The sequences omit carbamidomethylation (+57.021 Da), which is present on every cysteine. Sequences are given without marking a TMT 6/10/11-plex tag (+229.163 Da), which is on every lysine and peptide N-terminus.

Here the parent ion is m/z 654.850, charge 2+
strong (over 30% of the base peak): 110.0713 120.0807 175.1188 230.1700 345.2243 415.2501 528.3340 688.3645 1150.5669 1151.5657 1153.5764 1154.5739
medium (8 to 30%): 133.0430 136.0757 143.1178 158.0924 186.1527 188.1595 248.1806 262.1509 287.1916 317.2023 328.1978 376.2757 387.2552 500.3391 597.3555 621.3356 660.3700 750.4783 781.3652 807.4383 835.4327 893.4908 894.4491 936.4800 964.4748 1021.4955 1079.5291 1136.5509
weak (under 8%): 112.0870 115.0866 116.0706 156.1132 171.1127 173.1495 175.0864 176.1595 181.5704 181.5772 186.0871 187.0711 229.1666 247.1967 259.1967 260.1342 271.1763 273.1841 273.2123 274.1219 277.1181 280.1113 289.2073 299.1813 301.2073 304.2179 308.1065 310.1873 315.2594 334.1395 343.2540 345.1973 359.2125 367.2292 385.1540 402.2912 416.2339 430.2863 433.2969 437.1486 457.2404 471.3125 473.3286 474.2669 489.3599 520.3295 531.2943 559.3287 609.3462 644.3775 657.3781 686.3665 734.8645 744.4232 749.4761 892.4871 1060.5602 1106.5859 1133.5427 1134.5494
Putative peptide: GQLCFEGLR [0.99]
Modifications: only the fixed ones | Elemental formula: C54[13C]4H94N15[15N]O16S | Calculated monoisotopic mass: 1307.6859 Da | Matched intensity: 51% | Backbone bonds with an ion: 8 of 8 | Observed mass: 1307.685 Da | Residues the ladder does not order: none
Fragment assignments:
| m/z | ion |
|---|---|
| 112.09 | R-NH3 immonium |
| 120.08 | F immonium |
| 133.04 | C(cam) immonium |
| 158.09 | y1-NH3 |
| 175.12 | y1 |
| 230.17 | tag ion |
| 259.20 | a1 |
| 271.18 | y2-NH3 |
| 287.19 | b1 |
| 328.20 | y3-NH3 |
| 334.14 | int FEG |
| 345.22 | y3 |
| 387.26 | a2 |
| 415.25 | b2 |
| 437.15 | int CFE |
| 457.24 | y4-NH3 |
| 474.27 | y4 |
| 500.34 | a3 |
| 528.33 | b3 |
| 621.34 | y5 |
| 660.37 | a4 |
| 688.36 | b4 |
| 781.37 | y6 |
| 807.44 | a5 |
| 835.43 | b5 |
| 894.45 | y7 |
| 936.48 | a6 |
| 964.47 | b6 |
| 1021.50 | b7 |

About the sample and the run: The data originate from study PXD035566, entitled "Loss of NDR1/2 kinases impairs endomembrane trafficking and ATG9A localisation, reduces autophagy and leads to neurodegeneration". The biological material was derived from Mus musculus. Sample details: strain: C57BL/6J background; material: hippocampus; time: postnatal day 20; extract: total proteome (phospho-enrichment flow-through), high-pH reversed-phase fraction; tmt mix: 5 control and 5 Ndr1/2 double knockout hippocampi; fraction: high-pH fraction 4. Protease used: trypsin. Note that the data were acquired on Orbitrap Eclipse with HCD fragmentation.